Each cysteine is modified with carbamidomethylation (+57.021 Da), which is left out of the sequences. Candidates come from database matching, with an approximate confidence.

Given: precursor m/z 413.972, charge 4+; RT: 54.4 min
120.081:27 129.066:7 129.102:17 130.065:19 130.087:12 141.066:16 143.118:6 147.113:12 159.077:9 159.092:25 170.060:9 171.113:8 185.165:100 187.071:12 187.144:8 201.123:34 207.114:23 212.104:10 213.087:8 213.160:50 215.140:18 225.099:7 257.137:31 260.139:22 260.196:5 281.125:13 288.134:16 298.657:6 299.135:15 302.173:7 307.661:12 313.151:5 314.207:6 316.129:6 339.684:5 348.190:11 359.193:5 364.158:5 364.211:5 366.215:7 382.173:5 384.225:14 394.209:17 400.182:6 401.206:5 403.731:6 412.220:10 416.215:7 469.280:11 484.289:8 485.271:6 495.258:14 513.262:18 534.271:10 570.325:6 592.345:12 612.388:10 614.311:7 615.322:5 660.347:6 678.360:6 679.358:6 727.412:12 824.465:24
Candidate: ADITWELPDKSHLK
Posterior probability: 99%
Molecular formula: C75H117N19O23 | Monoisotopic mass: 1651.8570 Da | Matched intensity: 20% | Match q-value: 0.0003 | Precursor neutral mass: 1651.859 Da | Stretches of unproven order: A1-D2, I3-T4, W5-E6, S11-H12
Assignments:
- y1-H2O, 129.102
- y1-NH3, 130.087
- y1, 147.113
- a2, 159.077
- immonium W, 159.092
- b2, 187.071
- y2, 260.196
- y6++, 364.211
- b4, 401.206
- y7-H2O++, 403.731
- y8++, 469.280
- y4, 484.289
- y5, 612.388
- y6, 727.412
- y7, 824.465

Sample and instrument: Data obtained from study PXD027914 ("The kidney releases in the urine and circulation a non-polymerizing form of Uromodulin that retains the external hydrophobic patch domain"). organism=Homo sapiens. Recorded for this sample: material: urine; method: Orbitrap Exploris 480, FAIMS 3 compensation voltages, 180 min gradient. Cleavage enzyme: trypsin. Acquired with HCD fragmentation.